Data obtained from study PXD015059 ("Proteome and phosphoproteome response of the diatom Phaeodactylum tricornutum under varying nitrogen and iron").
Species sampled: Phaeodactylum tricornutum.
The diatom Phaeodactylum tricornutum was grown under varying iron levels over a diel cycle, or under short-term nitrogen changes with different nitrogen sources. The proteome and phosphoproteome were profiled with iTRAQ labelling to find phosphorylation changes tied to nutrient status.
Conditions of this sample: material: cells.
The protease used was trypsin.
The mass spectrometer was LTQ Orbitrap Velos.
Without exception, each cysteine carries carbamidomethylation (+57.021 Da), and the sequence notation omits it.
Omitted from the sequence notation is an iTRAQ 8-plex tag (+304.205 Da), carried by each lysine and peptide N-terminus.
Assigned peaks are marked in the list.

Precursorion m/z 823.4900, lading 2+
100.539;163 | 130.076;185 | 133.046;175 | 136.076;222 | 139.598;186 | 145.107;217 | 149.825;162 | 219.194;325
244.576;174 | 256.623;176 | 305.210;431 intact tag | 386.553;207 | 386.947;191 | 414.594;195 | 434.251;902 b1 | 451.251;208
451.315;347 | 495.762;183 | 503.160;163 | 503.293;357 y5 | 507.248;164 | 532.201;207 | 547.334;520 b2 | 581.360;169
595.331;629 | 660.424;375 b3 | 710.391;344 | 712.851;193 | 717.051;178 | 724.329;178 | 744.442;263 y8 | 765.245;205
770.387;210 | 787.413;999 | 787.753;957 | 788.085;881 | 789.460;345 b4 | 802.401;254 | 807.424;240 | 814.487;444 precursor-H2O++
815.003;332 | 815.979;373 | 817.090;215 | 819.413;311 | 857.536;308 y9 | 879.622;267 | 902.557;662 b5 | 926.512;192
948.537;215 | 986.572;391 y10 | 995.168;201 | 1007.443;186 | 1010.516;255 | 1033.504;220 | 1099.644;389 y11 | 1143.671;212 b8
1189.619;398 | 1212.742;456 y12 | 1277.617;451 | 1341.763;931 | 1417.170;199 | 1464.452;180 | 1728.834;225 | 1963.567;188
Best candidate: ELLELGAIGALSR
Estimated probability: 0.99
Mods: only the fixed ones; Formula: C66[13C]7H128N19[15N]O22; Monoisotopic mass: 1644.9717 Da; Precursor mass error: -3.8 ppm; Share of listed intensity explained: 29%; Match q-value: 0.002; Species: Phaeodactylum tricornutum; Order taken from the database: G6-I8, G9-R13